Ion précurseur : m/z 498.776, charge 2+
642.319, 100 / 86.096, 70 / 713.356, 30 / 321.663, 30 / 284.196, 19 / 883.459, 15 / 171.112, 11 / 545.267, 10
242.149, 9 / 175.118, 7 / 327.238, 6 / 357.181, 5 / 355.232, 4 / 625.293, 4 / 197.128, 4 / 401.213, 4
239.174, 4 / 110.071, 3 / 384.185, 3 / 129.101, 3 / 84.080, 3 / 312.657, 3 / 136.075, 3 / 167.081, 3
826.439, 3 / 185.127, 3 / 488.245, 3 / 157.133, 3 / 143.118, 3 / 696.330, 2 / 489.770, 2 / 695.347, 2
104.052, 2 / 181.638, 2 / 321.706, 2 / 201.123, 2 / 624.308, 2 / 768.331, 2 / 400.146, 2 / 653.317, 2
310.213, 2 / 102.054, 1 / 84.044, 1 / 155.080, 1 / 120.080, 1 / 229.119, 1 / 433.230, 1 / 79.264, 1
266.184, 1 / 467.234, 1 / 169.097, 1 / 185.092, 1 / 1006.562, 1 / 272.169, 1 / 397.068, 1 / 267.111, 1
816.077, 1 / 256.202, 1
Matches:
- IGIAPGSPER: 99%
Mods: none
Formula: C43H73N13O14
Share of listed intensity explained: 89%
Precursor neutral mass: 995.537 Da
Termini: one end was not made by the enzyme
Stretches of unproven order: P8-E9
Fragment matches:
84.044	imm(E-H2O)
86.096	imm(L/I)
102.054	imm(E)
143.118	a2
155.080	internal PG
157.133	internal IA-CO
167.081	internal SP-H2O
169.097	internal AP
171.112	b2
175.118	y1
185.092	internal SP
185.127	internal IA
242.149	internal GIA
256.202	a3
266.184	b3-H2O
284.196	b3
312.657	y6-H2O++
321.663	y6++
327.238	a4
355.232	b4
357.181	y7++
384.185	y3-NH3
401.213	y3
433.230	y9-H2O++
488.245	y4
489.770	parent-H2O++
545.267	y5
624.308	y6-H2O
625.293	y6-NH3
642.319	y6
695.347	y7-H2O
696.330	y7-NH3
713.356	y7
826.439	y8
883.459	y9

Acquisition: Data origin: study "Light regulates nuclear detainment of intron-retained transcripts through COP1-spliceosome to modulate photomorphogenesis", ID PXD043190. Sample source (organism): Arabidopsis thaliana. Experimental condition: genotype: DCS2 overexpression (YFP tag); treatment: immunoprecipitation bait DCS2 (YFP tag). The proteins underwent trypsin digestion. Mass spectrometer Orbitrap Fusion, fragmentation HCD.